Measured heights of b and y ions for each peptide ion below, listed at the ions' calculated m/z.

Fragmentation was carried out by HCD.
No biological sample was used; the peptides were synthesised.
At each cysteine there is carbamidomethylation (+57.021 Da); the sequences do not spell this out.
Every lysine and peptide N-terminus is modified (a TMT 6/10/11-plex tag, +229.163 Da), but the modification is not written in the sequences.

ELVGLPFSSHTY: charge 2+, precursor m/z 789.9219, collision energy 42
182.081; 0.020 [y(1)]
283.129; 0.030 [y(2)]
359.213; 0.300 [b(1)]
420.188; 0.040 [y(3)]
472.297; 0.350 [b(2)]
571.365; 0.300 [b(3)]
594.252; 0.010 [y(5)]
628.387; 1.000 [b(4)]
741.471; 0.790 [b(5)]
838.373; 0.010 [y(7)]
838.524; 0.020 [b(6)]
985.592; 0.050 [b(7)]
1072.624; 0.030 [b(8)]
1159.656; 0.020 [b(9)]

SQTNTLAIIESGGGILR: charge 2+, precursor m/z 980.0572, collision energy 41
175.119; 0.880 [y(1)]
288.203; 0.090 [y(2)]
317.202; 0.540 [b(1)]
445.261; 0.670 [b(2)]
546.308; 0.270 [b(3)]
572.352; 0.100 [y(6)]
659.383; 0.870 [y(7)]
660.351; 0.510 [b(4)]
761.399; 0.630 [b(5)]
788.426; 0.160 [y(8)]
874.483; 0.550 [b(6)]
901.510; 0.430 [y(9)]
945.520; 1.000 [b(7)]
1014.594; 0.440 [y(10)]
1058.604; 0.390 [b(8)]
1085.631; 0.520 [y(11)]
1198.715; 0.280 [y(12)]
1300.731; 0.100 [b(10)]
1413.806; 0.150 [y(14)]
1514.854; 0.150 [y(15)]
1784.996; 0.160 [b(16)]

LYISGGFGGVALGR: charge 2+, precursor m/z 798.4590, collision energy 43
175.119; 0.630 [y(1)]
232.140; 0.080 [y(2)]
343.254; 1.000 [b(1)]
345.224; 0.090 [y(3)]
416.262; 0.090 [y(4)]
506.318; 0.600 [b(2)]
619.402; 0.170 [b(3)]
629.373; 0.070 [y(7)]
706.434; 0.070 [b(4)]
763.455; 0.060 [b(5)]
820.477; 0.240 [b(6)]
833.463; 0.070 [y(9)]
890.484; 0.140 [y(10)]
967.545; 0.070 [b(7)]
977.516; 0.310 [y(11)]
1024.567; 0.070 [b(8)]
1081.588; 0.300 [b(9)]
1090.600; 0.190 [y(12)]
1180.656; 0.060 [b(10)]
1253.664; 0.260 [y(13)]